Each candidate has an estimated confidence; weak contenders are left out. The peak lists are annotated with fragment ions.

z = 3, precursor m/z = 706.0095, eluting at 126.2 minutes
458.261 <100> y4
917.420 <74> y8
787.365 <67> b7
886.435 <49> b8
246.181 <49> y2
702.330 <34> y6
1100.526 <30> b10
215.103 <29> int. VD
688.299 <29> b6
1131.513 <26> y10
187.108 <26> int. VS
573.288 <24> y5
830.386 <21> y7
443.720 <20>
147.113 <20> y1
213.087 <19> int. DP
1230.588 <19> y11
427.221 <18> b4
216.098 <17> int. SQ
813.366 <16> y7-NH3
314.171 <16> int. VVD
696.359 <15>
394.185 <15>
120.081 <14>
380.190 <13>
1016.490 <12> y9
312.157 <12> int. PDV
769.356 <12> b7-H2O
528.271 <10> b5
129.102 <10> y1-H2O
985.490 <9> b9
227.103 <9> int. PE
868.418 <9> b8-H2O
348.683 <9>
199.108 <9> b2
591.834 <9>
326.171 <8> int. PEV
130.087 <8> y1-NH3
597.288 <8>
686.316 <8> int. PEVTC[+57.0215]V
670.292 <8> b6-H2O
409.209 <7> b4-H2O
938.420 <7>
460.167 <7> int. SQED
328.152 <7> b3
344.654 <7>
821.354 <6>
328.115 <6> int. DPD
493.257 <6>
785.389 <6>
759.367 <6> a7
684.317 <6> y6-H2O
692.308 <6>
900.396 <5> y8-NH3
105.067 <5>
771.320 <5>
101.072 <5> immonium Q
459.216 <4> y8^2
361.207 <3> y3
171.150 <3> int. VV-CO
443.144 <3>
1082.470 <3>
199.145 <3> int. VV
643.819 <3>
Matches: {"TPEVTC[+57.0215]VVVDVSQEDPDVK": "high"}
Elemental formula: C89H146N22O35S; Calculated mass: 2115.0042 Da; Backbone bonds with an ion: 17 of 18; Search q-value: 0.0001; Observed mass: 2115.007 Da

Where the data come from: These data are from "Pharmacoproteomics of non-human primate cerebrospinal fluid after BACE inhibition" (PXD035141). Material from Macaca mulatta was analysed. Recorded for this sample: material: cerebrospinal fluid. The peptides result from digestion with trypsin. Mass spectrometer: Q Exactive. Fragmentation method: HCD.